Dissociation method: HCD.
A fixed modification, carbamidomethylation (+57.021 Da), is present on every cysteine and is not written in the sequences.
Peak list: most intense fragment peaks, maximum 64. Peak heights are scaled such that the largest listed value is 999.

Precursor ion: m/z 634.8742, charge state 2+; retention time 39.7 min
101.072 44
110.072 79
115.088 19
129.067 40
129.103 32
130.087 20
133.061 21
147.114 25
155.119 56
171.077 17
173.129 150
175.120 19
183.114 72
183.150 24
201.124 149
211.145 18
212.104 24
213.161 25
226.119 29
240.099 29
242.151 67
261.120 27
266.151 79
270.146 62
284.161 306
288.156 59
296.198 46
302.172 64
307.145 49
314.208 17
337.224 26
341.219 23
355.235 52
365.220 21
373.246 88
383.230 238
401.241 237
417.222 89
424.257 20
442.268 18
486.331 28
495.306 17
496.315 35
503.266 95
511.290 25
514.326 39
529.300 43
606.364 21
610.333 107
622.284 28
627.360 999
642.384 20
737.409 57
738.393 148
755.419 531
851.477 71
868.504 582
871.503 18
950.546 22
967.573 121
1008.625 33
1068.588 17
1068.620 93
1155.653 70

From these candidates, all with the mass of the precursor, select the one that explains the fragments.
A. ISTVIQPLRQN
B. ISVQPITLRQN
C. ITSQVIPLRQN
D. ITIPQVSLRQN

A fits best. Matched b and y fragment ions: 15 for A, 7 for B, 10 for C and 5 for D.

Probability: 99%
Ions assigned: y5 at 627.360; y7 at 868.504; y6 at 755.419; b3-H2O at 284.161; b4-H2O at 383.230; b4 at 401.241; a2 at 173.129; b2 at 201.124; y6-NH3 at 738.393; y8 at 967.573; y5-NH3 at 610.333; y9 at 1068.620; y3 at 417.222; a4 at 373.246; b2-H2O at 183.114; y7-NH3 at 851.477; y10 at 1155.653; int. IQ at 242.151; b3 at 302.172; int. STV-H2O at 270.146; int. STV at 288.156; int. TVI-H2O at 296.198; imm. Q at 101.072; b5 at 514.326; b5-H2O at 496.315; b9 at 1008.625; int. QP at 226.119; a5 at 486.331; y2 at 261.120; int. VI at 213.161; int. PL-CO at 183.150; int. VIQ at 341.219; y8-NH3 at 950.546; y1 at 133.061; b6 at 642.384; int. TVIQ at 442.268; int. PL at 211.145; int. TVI at 314.208; int. QPLR at 495.306